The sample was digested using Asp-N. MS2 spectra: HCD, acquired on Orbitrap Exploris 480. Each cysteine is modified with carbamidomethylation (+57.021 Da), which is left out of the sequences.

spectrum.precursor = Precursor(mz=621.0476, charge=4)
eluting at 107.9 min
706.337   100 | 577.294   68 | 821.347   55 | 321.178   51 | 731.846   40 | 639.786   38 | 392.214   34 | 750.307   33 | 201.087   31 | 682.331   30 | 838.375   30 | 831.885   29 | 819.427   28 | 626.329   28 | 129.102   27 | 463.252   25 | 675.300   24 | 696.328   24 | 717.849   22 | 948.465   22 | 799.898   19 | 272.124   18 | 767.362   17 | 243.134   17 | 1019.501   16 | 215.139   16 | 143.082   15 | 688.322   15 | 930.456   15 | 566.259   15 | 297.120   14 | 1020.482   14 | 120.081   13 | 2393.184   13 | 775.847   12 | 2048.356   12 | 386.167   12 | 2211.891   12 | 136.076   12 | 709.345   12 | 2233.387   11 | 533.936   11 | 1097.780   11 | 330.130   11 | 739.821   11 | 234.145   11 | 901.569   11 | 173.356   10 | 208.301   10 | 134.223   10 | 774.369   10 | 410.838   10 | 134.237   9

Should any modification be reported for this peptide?
No modification to report.

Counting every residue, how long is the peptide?
Residues: 23.

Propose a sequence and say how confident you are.
DYRDAEAKAEEIAAEIENAASSK (99%)

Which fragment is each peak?
- 234.145: y2
- 321.178: y3
- 392.214: y4
- 463.252: y5
- 577.294: y6
- 706.337: y7
- 819.427: y8
- 948.465: y9
- 1019.501: y10
- 750.307: b6
- 821.347: b7
- 1020.482: b9
- 639.786: b11++
- 696.328: b12++
- 731.846: b13++
- 767.362: b14++
- 831.885: b15++
- 129.102: y1-H2O
- 688.322: y7-H2O
- 930.456: y9-H2O
- 566.259: b10-H2O++
- 143.082: internal AA
- 201.087: internal AE
- 215.139: internal EI-CO
- 243.134: internal EI
- 272.124: internal AEA
- 330.130: internal AEE
- 386.167: internal ENAA
- 136.076: immonium Y

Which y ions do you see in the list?
y2, y3, y4, y5, y6, y7, y8, y9 and y10.

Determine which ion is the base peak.
The ion y7 accounts for m/z 706.337: the last 7 residues (ENAASSK), charge 1+.

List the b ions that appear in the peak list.
b6, b7, b9, b11, b12, b13, b14 and b15.